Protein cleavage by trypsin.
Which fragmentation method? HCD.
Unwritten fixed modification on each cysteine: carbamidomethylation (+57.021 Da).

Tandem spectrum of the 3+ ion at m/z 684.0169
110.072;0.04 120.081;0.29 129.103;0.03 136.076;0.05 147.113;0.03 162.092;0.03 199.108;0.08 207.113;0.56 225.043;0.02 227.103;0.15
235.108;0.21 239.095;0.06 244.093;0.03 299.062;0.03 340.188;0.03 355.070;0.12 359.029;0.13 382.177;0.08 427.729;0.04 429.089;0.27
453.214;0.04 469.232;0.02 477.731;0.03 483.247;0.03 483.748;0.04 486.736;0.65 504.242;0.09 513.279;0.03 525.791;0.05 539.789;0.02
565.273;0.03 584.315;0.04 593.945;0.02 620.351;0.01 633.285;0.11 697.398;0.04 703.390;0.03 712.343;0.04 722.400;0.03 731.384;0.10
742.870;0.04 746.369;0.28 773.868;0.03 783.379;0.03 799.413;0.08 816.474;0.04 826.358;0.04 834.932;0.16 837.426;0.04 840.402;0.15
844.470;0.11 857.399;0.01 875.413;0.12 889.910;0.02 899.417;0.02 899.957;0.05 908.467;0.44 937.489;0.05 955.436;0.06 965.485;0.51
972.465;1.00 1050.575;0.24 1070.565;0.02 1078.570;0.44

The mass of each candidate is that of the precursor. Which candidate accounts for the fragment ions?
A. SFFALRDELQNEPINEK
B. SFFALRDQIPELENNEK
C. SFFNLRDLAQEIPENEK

SFFALRDQIPELENNEK, option B. Matched b and y ions by option: 10 for A, 20 for B and 5 for C.

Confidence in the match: high
Marked peaks:
ion	m/z
y1	147.11
y4	504.24
y5	633.29
y6	746.37
y7	875.41
y8	972.47
y8^2	486.74
y12^2	742.87
y13^2	799.41
y14^2	834.93
y15^2	908.47
b2	235.11
b3	382.18
b4	453.21
b6	722.40
b7	837.43
b8	965.49
b8^2	483.25
b9	1078.57
b9^2	539.79
y1-H2O	129.10
y7-H2O	857.40
y8-NH3	955.44
y8-H2O^2	477.73
y15-NH3^2	899.96
a2	207.11
a8	937.49
a9	1050.58
PE-CO internal	199.11
PE internal	227.10
DQ internal	244.09
IPE internal	340.19
PELE internal	469.23
LRDQ internal	513.28
immonium F	120.08